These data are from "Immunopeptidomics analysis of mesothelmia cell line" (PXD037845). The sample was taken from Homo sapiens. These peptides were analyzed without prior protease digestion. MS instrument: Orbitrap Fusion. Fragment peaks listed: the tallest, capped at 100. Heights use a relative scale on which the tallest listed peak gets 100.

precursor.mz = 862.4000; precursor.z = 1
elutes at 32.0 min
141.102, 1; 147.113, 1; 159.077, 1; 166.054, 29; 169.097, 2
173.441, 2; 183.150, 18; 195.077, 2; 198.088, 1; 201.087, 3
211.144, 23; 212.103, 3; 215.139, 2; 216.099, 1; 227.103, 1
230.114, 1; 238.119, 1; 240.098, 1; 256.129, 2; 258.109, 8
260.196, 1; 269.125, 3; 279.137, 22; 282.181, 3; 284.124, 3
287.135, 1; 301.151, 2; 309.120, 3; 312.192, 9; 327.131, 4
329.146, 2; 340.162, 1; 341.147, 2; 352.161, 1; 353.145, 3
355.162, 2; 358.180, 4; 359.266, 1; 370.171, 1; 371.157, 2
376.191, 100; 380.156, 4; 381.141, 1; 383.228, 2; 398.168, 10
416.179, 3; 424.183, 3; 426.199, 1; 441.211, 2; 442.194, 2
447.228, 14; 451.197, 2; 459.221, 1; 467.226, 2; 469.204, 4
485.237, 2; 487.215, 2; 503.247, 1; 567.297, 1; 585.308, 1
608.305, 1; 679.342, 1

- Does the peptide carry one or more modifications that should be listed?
  Yes. The peptide carries the following: oxidation on M9.

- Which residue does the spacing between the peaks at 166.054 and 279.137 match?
  Gap of 113.083 observed, consistent with residue mass 113.084 for leucine or isoleucine (L/I).

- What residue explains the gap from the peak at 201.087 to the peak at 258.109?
  Taking the difference yields 57.022, in agreement with glycine (G), residue mass 57.021.

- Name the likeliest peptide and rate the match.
  AEGASAPLM(+15.99) (99%)

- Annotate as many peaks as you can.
  y1 (166.054), y2 (279.137), y3 (376.191), y4 (447.228), b2 (201.087), b3 (258.109), b4 (329.146), b5 (416.179), b6 (487.215), y2-CH4SO (215.139), y3-CH4SO (312.192), y3-H2O (358.180), y4-CH4SO (383.228), b5-H2O (398.168), b6-H2O (469.204), b8-H2O (679.342), a3 (230.114), a4 (301.151), a6 (459.221), int AP-CO (141.102), int AS (159.077), int AP (169.097), int PL-CO (183.150), int GAS-H2O (198.088), int PL (211.144), int GAS (216.099), int SAP-H2O (238.119), int SAP (256.129), int APL (282.181), int GASA (287.135)

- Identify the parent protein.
  Junction plakoglobin (JUP, P14923), residues 623 to 631.

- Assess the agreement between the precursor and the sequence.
  The error is +2.9 ppm, given a calculated m/z of 862.3975.